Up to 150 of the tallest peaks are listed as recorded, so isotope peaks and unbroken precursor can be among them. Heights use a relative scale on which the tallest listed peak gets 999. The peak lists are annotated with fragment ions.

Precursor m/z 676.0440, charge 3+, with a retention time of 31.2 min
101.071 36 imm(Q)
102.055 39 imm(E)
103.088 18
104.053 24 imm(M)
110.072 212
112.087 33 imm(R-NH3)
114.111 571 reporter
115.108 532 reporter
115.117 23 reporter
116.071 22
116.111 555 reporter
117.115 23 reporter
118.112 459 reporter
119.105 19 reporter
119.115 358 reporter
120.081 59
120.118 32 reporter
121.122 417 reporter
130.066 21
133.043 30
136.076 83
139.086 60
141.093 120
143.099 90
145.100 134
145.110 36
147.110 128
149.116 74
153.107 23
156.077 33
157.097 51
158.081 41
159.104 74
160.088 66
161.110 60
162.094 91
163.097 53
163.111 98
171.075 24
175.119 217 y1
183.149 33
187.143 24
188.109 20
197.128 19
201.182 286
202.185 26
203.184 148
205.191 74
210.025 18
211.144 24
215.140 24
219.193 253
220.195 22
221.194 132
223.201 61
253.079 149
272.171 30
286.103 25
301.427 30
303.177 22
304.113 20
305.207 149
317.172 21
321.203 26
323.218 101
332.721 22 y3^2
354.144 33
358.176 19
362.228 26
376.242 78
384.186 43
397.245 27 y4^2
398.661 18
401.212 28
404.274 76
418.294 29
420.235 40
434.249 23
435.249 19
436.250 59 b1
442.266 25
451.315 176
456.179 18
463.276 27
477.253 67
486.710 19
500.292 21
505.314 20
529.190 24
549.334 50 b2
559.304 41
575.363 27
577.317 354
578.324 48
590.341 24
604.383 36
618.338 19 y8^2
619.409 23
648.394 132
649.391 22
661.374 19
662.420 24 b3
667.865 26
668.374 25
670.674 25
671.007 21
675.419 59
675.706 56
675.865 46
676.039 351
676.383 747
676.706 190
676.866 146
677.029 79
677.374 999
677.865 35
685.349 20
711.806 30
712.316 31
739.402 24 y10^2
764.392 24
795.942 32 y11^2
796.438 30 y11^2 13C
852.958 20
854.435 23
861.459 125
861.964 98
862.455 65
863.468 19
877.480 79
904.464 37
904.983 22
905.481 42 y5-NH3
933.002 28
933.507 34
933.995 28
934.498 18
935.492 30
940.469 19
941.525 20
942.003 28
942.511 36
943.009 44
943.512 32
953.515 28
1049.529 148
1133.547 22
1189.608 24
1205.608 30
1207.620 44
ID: (+304.21)-MLIENAQEEGK(+304.21)R (prob. 90%)
Modifications: an iTRAQ 8-plex tag on the N-terminus and an iTRAQ 8-plex tag on K11
Formula: C72[13C]14H148N24[15N]2O27S
Precursor error: -1.8 ppm
Share of listed intensity explained: 29%
Bonds covered: 7 of 11
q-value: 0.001

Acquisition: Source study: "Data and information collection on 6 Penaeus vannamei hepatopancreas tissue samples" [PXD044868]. The sample was sourced from Penaeus vannamei. Proteins were digested with trypsin. Source instrument: Q Exactive HF.